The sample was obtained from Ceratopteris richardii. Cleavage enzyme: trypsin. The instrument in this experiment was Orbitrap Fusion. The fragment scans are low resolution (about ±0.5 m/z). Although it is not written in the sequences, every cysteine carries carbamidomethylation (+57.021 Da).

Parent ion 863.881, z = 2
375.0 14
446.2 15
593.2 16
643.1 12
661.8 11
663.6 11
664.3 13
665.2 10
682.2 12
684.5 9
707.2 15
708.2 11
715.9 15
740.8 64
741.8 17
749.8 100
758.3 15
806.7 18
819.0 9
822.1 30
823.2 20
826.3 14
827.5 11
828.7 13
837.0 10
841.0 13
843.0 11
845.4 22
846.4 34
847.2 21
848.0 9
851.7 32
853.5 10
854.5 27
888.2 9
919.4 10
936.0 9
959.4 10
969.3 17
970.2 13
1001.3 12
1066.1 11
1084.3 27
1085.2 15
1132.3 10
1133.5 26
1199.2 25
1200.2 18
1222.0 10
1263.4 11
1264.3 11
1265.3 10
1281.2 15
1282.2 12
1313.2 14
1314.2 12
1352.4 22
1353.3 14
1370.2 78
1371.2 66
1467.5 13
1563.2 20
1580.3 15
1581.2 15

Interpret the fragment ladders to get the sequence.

The precursor's neutral mass is 1725.747 Da, given m/z 863.881 and charge 2+.

y ions, from the C-terminus, starting at water plus a proton (19.018):
y? 375.0: +356.0 = a gap, left open
y? 446.2: +71.2 = A
y? 593.2: +147.0 = F
y? 707.2: +114.0 = N
y? 822.1: +114.9 = D
y? 969.3: +147.2 = F
y? 1084.3: +115.0 = D
y? 1199.2: +114.9 = D
y? 1313.2: +114.0 = N
y? 1370.2: +57.0 = G
MH+ exceeds the last y ion by 356.6, corresponding to a gap, left open

b-ion ladder, read starting at the N-terminus, from a single proton (1.007):
b? 643.1: +642.1 = a gap, left open
b? 1281.2: +638.1 = a gap, left open
b? 1352.4: +71.2 = A
b? 1467.5: +115.1 = D
b? 1580.3: +112.8 = L/I
Gap from the last b ion to MH+ - H2O: 128.4 = K/Q

That gives (356.6 Da)GNDDFDNFADL(K/Q); these steps do not settle the rest. L stands for leucine or isoleucine, which have the same mass.

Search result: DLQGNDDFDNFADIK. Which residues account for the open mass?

The gap of 356.6 is DLQ, calculated 356.170.
Peptide mass: 1725.748 Da (calculated).

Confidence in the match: confident
Peaks accounted for: 375.0: y3 | 446.2: y4 | 593.2: y5 | 643.1: b6 | 707.2: y6 | 740.8: y13-H2O++ | 749.8: y13++ | 822.1: y7 | 823.2: y7 13C | 854.5: parent-H2O++ | 888.2: b8-NH3 | 969.3: y8 | 970.2: y8 13C | 1084.3: y9 | 1085.2: y9 13C | 1199.2: y10 | 1200.2: y10 13C | 1263.4: b11-H2O | 1281.2: b11 | 1282.2: b11 13C | 1313.2: y11 | 1314.2: y11 13C | 1352.4: b12 | 1353.3: b12 13C | 1370.2: y12 | 1371.2: y12 13C | 1467.5: b13 | 1580.3: b14 | 1581.2: b14 13C